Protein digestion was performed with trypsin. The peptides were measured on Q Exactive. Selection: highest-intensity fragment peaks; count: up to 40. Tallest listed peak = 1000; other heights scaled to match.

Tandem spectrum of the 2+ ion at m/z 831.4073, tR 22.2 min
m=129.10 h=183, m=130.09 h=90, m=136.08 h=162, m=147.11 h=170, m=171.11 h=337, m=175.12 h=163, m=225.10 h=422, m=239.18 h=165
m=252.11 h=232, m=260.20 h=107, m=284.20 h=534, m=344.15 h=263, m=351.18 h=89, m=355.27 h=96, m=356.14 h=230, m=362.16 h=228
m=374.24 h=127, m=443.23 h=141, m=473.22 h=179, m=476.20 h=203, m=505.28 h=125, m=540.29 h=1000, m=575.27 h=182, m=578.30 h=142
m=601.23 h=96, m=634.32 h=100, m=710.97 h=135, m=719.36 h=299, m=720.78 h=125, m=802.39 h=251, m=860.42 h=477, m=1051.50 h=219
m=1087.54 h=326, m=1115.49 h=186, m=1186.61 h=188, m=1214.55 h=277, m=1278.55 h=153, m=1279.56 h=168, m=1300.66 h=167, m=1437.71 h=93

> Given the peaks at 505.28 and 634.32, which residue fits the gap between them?
The match is glutamate (E): gap 129.04, residue mass 129.04.

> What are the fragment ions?
- y1+, 147.11
- y2+, 260.20
- y3+, 374.24
- y4+, 505.28
- y5+, 634.32
- y7+, 860.42
- y10+, 1087.54
- y11+, 1186.61
- y12+, 1300.66
- y13+, 1437.71
- y13++, 719.36
- b2+, 225.10
- b3+, 362.16
- b4+, 476.20
- b5+, 575.27
- b8+, 802.39
- y1-H2O+, 129.10
- y1-NH3+, 130.09
- b3-H2O+, 344.15
- int HN, 252.11
- int HNV, 351.18
- int PEE, 356.14
- int PEEMN, 601.23

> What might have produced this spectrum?
SHHNVGGLPEEMNLK
Reliability: 0.99
Looks chimeric with: VALVYGQM[Oxidation]NEPPGNR [z=2] - b2+ 171.11, y1+ 175.12, b3+ 284.20, y4+ 443.23, y5+ 540.29, y10+ 1115.49, y11+ 1278.55